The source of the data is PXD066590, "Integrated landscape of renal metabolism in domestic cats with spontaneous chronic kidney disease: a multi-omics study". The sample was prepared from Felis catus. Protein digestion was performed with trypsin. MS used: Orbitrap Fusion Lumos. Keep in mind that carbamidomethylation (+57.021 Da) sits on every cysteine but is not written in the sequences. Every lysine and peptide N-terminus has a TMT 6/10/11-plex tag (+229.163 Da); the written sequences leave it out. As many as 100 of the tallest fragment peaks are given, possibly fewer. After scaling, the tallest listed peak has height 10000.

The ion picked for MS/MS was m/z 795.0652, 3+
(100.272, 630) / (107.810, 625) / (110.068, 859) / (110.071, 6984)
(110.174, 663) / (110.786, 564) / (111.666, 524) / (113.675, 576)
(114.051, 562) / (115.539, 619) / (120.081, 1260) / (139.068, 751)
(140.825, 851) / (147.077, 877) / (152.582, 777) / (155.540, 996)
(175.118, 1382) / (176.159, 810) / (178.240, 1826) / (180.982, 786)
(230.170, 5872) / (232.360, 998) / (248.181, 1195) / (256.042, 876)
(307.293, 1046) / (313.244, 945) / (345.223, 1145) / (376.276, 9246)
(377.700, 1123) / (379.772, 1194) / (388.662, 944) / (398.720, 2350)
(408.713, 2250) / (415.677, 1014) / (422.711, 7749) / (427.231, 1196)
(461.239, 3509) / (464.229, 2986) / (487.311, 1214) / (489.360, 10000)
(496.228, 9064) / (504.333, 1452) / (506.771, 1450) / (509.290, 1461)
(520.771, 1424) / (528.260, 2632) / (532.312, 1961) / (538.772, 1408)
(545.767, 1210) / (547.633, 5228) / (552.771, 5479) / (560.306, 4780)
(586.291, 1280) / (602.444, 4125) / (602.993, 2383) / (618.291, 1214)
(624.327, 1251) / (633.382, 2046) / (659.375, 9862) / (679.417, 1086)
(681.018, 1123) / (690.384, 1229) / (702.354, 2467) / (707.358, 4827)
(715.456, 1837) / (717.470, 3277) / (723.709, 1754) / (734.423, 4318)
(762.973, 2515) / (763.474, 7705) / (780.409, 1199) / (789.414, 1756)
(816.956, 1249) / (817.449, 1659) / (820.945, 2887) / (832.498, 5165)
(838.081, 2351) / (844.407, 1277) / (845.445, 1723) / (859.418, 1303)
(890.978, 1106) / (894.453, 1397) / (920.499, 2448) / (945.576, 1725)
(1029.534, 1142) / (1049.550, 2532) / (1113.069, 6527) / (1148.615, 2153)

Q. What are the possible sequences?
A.
1. NFTDHM(ox)LMVEWTEQK 99%

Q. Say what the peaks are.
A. 376.276 [y1] | 504.333 [y2] | 633.382 [y3] | 734.423 [y4] | 920.499 [y5] | 1049.550 [y6] | 1148.615 [y7] | 707.358 [b4] | 844.407 [b5] | 422.711 [b5++] | 496.228 [b6++] | 552.771 [b7++] | 618.291 [b8++] | 487.311 [y2-NH3] | 110.071 [H immonium] | 120.081 [F immonium] | 230.170 [cleaved tag]

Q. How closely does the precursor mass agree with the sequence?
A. The calculated m/z comes out at 795.0657, for an error of -0.7 ppm.